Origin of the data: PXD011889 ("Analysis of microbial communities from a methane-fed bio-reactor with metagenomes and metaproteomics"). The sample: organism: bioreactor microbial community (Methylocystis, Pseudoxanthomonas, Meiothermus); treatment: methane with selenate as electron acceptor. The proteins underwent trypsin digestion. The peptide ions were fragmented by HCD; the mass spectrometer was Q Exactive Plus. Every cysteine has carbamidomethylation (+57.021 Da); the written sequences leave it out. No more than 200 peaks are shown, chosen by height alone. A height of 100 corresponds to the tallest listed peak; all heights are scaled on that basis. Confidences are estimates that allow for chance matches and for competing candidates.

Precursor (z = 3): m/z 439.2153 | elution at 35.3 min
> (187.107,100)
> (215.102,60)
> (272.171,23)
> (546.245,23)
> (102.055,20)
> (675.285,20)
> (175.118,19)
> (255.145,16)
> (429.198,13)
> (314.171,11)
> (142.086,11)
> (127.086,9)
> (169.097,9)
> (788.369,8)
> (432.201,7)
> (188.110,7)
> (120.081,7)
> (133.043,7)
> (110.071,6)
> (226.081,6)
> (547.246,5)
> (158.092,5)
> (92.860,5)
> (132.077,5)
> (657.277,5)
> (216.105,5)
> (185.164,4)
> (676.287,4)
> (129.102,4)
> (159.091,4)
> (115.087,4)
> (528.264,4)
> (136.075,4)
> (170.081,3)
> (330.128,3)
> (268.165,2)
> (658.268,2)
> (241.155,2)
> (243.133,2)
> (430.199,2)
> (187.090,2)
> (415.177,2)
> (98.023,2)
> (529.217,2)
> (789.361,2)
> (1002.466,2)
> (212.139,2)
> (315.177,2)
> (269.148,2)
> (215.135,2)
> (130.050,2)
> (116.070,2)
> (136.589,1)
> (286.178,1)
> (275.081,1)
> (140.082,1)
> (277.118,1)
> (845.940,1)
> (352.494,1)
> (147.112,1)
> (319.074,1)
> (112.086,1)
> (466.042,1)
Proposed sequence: DVVDVLENCPR
P(correct): 99%
Lower-ranked matches: none close
Modified residues: only the fixed ones; Chemical formula: C54H90N16O20S; Calculated mass: 1314.6238 Da; Precursor error: +0.2 ppm; Intensity explained: 77%; Backbone bonds with an ion: 9 of 10; Neutral mass: 1314.624 Da; Order taken from the database: D1-V2
Peak assignments: 175.118: y1 | 272.171: y2 | 136.589: y2^2 | 432.201: y3 | 546.245: y4 | 675.285: y5 | 788.369: y6 | 1002.466: y8 | 215.102: b2 | 314.171: b3 | 429.198: b4 | 528.264: b5 | 158.092: y1-NH3 | 255.145: y2-NH3 | 415.177: y3-NH3 | 529.217: y4-NH3 | 657.277: y5-H2O | 187.107: a2 | 286.178: a3 | 243.133: int LE | 275.081: int NC | 102.055: imm. E | 112.086: imm. R-NH3 | 133.043: imm. C(cam) | 188.110: a2 13C | 216.105: b2 13C | 315.177: b3 13C | 430.199: b4 13C | 547.246: y4 13C | 676.287: y5 13C